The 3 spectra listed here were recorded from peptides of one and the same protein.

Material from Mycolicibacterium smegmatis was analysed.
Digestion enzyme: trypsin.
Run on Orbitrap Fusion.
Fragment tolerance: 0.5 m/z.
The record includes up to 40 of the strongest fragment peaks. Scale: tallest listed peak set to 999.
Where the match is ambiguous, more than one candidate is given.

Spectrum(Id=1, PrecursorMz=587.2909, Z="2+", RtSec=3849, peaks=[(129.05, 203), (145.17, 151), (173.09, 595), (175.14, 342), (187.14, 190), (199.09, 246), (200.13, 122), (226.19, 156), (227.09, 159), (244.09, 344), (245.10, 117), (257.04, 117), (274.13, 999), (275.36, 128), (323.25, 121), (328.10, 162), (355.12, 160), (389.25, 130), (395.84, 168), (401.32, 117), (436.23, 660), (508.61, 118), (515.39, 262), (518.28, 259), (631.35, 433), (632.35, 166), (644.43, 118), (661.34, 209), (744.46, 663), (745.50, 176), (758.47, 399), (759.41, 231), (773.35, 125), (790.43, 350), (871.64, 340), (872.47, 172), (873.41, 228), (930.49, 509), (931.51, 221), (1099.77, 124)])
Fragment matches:
  175.14 y1
  274.13 y2
  389.25 y3
  518.28 y4
  631.35 y5
  744.46 y6
  873.41 y7
  930.49 y8
  173.09 b2
  244.09 b3
  226.19 b3-H2O
  227.09 b3-NH3
  145.17 a2
  632.35 y5 13C
  745.50 y6 13C
  931.51 y8 13C
Shortlist:
1. DGAGELLEDVR (prob. 0.99)

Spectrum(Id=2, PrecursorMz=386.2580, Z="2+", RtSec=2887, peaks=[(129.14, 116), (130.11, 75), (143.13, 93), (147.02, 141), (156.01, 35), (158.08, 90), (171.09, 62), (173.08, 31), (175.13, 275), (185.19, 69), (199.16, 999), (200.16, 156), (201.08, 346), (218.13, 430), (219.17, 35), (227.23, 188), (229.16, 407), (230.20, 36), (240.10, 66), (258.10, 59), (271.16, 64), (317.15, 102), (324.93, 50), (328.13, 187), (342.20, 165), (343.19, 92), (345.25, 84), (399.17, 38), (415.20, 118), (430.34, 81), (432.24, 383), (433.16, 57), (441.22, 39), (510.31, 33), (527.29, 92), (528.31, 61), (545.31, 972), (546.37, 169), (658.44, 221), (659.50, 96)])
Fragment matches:
  175.13 y1
  345.25 y3
  432.24 y4
  545.31 y5
  658.44 y6
  227.23 b2
  158.08 y1-NH3
  271.16 y2-NH3
  328.13 y3-NH3
  415.20 y4-NH3
  527.29 y5-H2O
  199.16 a2
  433.16 y4 13C
  546.37 y5 13C
  659.50 y6 13C
Shortlist:
1. LLLSGIR (prob. 0.99)

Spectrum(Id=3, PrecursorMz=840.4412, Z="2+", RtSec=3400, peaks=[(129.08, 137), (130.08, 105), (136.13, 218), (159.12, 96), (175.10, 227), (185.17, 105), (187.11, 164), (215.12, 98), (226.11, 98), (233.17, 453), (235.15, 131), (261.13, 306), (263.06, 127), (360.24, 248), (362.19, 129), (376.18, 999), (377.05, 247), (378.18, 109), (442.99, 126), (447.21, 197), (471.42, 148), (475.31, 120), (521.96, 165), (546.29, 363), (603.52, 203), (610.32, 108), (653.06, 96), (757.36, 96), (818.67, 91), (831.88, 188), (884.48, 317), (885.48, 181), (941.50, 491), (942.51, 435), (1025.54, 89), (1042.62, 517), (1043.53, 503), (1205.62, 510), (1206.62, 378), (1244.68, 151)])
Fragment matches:
  360.24 y3
  546.29 y5
  884.48 y8
  442.99 y8 2+
  941.50 y9
  471.42 y9 2+
  1042.62 y10
  521.96 y10 2+
  1205.62 y11
  603.52 y11 2+
  653.06 y12 2+
  261.13 b2
  376.18 b3
  475.31 b4
  129.08 y1-H2O
  1025.54 y10-NH3
  233.17 a2
  447.21 a4
  610.32 a5
  136.13 Imm-Y
  377.05 b3 13C
  885.48 y8 13C
  1206.62 y11 13C
Shortlist:
1. LFDVYTGPQIGEGRK (prob. 0.99)

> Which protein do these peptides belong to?
Phenylalanine--tRNA ligase beta subunit (pheT, I7G3K9).

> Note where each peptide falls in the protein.
LLLSGIR (249-255), DGAGELLEDVR (766-776), LFDVYTGPQIGEGRK (777-791).

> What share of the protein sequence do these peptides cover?
33 of the 832 residues, or 4%.